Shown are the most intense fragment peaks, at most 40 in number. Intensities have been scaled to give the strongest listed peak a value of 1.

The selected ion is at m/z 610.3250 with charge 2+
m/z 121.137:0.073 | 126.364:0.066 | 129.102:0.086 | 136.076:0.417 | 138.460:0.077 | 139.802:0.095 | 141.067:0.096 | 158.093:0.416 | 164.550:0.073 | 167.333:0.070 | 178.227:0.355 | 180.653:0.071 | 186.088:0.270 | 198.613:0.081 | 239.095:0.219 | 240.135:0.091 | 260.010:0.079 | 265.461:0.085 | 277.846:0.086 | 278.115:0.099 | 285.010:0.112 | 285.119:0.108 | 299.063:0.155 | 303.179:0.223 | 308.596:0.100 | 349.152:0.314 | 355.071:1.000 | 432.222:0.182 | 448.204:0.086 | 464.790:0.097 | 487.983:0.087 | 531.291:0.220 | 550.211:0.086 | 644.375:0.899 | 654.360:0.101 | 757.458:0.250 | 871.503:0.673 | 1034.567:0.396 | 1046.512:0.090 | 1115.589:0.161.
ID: NAYNILVEQR
Confidence: 0.99
Modifications: none | Theoretical neutral mass: 1218.6357 Da | Error: -0.2 ppm | Bonds covered: 7 of 9 | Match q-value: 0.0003 | Taxon: Plasmodium berghei
Marked peaks:
ion	m/z
imm(Y)	136.076
a(2)	158.093
b(2)	186.088
int(YN)	278.115
y(2)	303.179
b(3)	349.152
y(3)	432.222
y(4)	531.291
y(5)	644.375
y(6)	757.458
y(7)	871.503
y(8)	1034.567

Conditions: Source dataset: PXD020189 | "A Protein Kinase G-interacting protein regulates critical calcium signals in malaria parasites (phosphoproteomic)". The sample was prepared from Plasmodium berghei ANKA. Sample details: strain: ANKA. Digestion protease: trypsin. Run on Orbitrap Fusion Lumos.